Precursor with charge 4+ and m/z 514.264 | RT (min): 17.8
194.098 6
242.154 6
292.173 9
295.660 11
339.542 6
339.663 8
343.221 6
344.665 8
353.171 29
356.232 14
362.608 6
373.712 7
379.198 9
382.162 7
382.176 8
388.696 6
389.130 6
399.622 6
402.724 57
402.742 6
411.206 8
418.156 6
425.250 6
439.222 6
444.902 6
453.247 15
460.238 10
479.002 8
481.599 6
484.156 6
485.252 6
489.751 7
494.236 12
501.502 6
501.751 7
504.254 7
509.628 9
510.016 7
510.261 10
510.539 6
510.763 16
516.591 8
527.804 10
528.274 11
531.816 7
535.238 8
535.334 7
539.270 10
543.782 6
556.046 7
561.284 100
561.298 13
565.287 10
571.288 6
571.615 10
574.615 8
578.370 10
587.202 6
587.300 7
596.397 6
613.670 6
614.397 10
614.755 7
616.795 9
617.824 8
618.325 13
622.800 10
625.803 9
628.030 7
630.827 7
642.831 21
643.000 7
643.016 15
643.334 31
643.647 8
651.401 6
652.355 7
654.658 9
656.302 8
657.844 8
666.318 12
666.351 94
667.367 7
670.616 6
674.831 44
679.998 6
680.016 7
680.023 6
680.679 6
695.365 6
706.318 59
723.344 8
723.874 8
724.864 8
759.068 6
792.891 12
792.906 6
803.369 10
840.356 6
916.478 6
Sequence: QTIQHDPLTTDLRSSADR
Conf.: 99%
Not ruled out: none
Formula: C84H140N28O32
Theoretical neutral mass: 2053.0188 Da
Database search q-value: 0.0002
Protein match: CXXC-type zinc finger protein 1 (Cxxc1, Q9CWW7)
Location: 643-660
Taxon: Mus musculus
Neutral mass: 2053.027 Da
Residues the ladder does not order: Q1-I3, Q4-H5, L12-R13, A16-R18
Fragment annotation: b5-H2O++ at 295.660, b6-H2O++ at 353.171, y7++ at 402.724, b4-H2O at 453.247, y8++ at 460.238, int. IQHD at 494.236, y9-H2O++ at 501.751, parent-NH3++++ at 510.016, parent-NH3++++ 13C at 510.261, y9++ at 510.763, y5 at 535.238, y10++ at 561.284, b15+++ at 565.287, y15+++ at 571.288, b11-H2O++ at 616.795, y11++ at 617.824, b11++ at 625.803, y12-NH3++ at 657.844, y12++ at 666.351, b6-NH3 at 706.318, b6 at 723.344, y13++ at 723.874, b7-NH3 at 803.369

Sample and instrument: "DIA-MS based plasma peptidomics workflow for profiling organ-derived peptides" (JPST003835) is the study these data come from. Source species: Mus musculus. Sample details: material: liver; extract: endogenous peptide extract. The analysis was done without digesting the sample with a protease. Note that the instrument was timsTOF HT.